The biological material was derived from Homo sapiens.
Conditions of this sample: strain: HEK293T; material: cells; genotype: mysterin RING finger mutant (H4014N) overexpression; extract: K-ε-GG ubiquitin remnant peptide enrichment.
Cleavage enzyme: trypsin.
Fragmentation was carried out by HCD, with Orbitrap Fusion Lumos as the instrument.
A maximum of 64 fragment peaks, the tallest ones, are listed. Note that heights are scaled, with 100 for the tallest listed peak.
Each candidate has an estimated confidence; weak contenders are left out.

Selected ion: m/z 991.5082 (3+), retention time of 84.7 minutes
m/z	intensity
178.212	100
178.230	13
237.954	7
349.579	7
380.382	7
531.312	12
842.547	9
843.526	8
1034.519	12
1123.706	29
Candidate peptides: {"ISK[GG]INSNYEFC[Carbamidomethyl]DTYPAIIVVPTSVK": "60%", "something else": "40%"}
Fragment matches:
178.212	100	unknown
178.230	13	unknown
237.954	7	unknown
349.579	7	unknown
380.382	7	unknown
531.312	12	y5
842.547	9	y8
843.526	8	unknown
1034.519	12	b8
1123.706	29	y11